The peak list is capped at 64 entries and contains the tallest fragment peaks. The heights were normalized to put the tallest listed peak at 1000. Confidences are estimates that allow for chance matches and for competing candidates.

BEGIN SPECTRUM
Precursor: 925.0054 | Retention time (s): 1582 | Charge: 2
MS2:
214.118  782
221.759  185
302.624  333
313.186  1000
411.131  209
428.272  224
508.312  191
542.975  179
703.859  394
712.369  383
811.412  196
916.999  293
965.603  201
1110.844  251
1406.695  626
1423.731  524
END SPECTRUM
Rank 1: VNVIPVSQQQAQERPR (confidence 0.90)
Formula: C78H133N27O25; Precursor mass error: -0.2 ppm; Matched intensity: 66%; Cleavages seen: 4 of 15; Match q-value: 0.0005; Protein: 40S ribosomal protein S17 (ASPBRDRAFT_55138, A0A1L9UJK7); Location: 162-177; Species: Aspergillus brasiliensis; Precursor neutral mass: 1847.996 Da; Residues whose order the peaks leave open: V1-N2, P5-E13, R14-R16
Assigned peaks: 428.27 = y3, 1423.73 = y12, 712.37 = y12²⁺, 214.12 = b2, 313.19 = b3, 1406.70 = y12-NH3, 703.86 = y12-NH3²⁺

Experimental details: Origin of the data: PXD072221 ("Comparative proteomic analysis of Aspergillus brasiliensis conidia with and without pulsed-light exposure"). Species: Aspergillus brasiliensis CBS 101740. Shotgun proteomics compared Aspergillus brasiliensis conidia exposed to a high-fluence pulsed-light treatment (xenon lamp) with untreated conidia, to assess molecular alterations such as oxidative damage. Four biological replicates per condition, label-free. Conditions of this sample: strain: CBS 101740; material: conidia; treatment: pulsed light; dose: 1.24 J/cm2. Protease used: trypsin. Instrument of acquisition: Q Exactive HF.